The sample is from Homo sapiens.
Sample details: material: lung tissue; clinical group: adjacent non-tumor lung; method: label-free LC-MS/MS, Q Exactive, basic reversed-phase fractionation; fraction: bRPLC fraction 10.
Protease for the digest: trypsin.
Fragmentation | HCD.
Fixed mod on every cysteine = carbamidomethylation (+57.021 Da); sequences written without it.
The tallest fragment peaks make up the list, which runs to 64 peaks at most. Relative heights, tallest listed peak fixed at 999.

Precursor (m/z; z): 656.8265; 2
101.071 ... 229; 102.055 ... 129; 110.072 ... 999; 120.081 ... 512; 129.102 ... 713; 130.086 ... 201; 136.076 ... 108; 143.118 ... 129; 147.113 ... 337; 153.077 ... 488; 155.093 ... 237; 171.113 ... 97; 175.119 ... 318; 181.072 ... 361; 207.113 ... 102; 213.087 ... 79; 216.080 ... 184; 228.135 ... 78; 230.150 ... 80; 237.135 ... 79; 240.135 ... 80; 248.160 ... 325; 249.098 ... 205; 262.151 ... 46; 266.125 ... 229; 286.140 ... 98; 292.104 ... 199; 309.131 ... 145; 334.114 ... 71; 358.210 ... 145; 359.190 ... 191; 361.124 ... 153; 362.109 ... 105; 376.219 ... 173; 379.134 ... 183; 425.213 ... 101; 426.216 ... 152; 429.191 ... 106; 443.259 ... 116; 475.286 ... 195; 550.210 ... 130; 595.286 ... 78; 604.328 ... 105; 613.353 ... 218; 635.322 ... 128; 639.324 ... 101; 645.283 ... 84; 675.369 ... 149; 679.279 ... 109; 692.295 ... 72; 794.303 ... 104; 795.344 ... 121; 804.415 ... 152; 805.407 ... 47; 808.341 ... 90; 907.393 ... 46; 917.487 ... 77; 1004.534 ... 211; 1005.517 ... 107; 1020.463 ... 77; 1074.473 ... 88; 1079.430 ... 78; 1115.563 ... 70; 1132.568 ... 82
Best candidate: [+43.0058]-HQSLEAEVQTK - secure
Molecular formula: C54H89N17O21 | Theoretical neutral mass: 1311.6419 Da | Error: -2.6 ppm | Share of listed intensity explained: 55% | From protein: Spectrin alpha chain, erythrocytic 1 (SPTA1, P02549) | Measured neutral mass: 1311.638 Da | Residues the ladder does not order: none
What each peak is:
101.071 ... 229 [Imm-Q]; 102.055 ... 129 [Imm-E]; 110.072 ... 999 [Imm-H]; 120.081 ... 512 [n/a]; 129.102 ... 713 [y1-18]; 130.086 ... 201 [y1-17]; 136.076 ... 108 [n/a]; 143.118 ... 129 [n/a]; 147.113 ... 337 [y1]; 153.077 ... 488 [a1]; 155.093 ... 237 [n/a]; 171.113 ... 97 [n/a]; 175.119 ... 318 [n/a]; 181.072 ... 361 [b1]; 207.113 ... 102 [n/a]; 213.087 ... 79 [n/a]; 216.080 ... 184 [n/a]; 228.135 ... 78 [int VQ]; 230.150 ... 80 [y2-18]; 237.135 ... 79 [n/a]; 240.135 ... 80 [n/a]; 248.160 ... 325 [y2]; 249.098 ... 205 [n/a]; 262.151 ... 46 [n/a]; 266.125 ... 229 [n/a]; 286.140 ... 98 [n/a]; 292.104 ... 199 [b2-17]; 309.131 ... 145 [b2]; 334.114 ... 71 [n/a]; 358.210 ... 145 [y3-18]; 359.190 ... 191 [y3-17]; 361.124 ... 153 [n/a]; 362.109 ... 105 [n/a]; 376.219 ... 173 [y3]; 379.134 ... 183 [b3-17]; 425.213 ... 101 [n/a]; 426.216 ... 152 [n/a]; 429.191 ... 106 [n/a]; 443.259 ... 116 [n/a]; 475.286 ... 195 [y4]; 550.210 ... 130 [n/a]; 595.286 ... 78 [n/a]; 604.328 ... 105 [y5]; 613.353 ... 218 [n/a]; 635.322 ... 128 [n/a]; 639.324 ... 101 [n/a]; 645.283 ... 84 [n/a]; 675.369 ... 149 [y6]; 679.279 ... 109 [n/a]; 692.295 ... 72 [b6-17]; 794.303 ... 104 [n/a]; 795.344 ... 121 [n/a]; 804.415 ... 152 [y7]; 805.407 ... 47 [n/a]; 808.341 ... 90 [n/a]; 907.393 ... 46 [n/a]; 917.487 ... 77 [y8]; 1004.534 ... 211 [y9]; 1005.517 ... 107 [n/a]; 1020.463 ... 77 [n/a]; 1074.473 ... 88 [n/a]; 1079.430 ... 78 [n/a]; 1115.563 ... 70 [y10-17]; 1132.568 ... 82 [y10]